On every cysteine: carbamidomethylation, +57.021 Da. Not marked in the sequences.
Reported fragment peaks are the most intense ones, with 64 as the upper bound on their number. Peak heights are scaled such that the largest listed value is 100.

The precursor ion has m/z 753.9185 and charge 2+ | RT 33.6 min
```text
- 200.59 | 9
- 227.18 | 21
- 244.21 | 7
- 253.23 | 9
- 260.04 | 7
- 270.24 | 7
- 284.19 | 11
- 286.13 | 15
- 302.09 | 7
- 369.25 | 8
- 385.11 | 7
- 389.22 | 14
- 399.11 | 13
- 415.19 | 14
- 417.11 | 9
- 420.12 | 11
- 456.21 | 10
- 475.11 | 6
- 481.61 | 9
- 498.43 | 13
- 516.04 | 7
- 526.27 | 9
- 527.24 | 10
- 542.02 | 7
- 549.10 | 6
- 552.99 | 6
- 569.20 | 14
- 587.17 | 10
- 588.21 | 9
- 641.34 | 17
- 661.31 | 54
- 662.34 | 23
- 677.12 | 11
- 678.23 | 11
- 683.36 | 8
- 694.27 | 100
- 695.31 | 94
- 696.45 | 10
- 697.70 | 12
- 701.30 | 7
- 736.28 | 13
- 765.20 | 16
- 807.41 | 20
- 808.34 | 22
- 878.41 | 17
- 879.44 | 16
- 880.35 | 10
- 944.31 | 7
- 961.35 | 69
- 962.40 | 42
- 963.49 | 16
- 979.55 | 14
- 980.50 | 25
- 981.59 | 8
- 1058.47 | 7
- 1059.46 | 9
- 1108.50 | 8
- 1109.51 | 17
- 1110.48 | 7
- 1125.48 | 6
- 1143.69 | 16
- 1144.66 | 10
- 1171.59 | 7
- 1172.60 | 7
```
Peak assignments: 389.22 -> y(3), 526.27 -> y(4), 694.27 -> y(6), 807.41 -> y(7), 878.41 -> y(8), 979.55 -> y(9), 1108.50 -> y(10), 227.18 -> b(2), 284.19 -> b(3), 399.11 -> b(4), 270.24 -> y(2)-H2O
Interpretation: IIGDETALPAHTLR
ID confidence: 0.99
PTMs: none
Cleavages seen: 9 of 13
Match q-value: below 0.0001
Source protein: Isoprenyl transferase (uppS, O31751)
Protein positions: 123-136
Observed mass: 1505.822 Da

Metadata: Sample organism: Bacillus subtilis subsp. subtilis NCIB 3610 = ATCC 6051 = DSM 10. The protease used was trypsin. Ion dissociation was performed by HCD. Fragment m/z values are accurate only to about 0.5.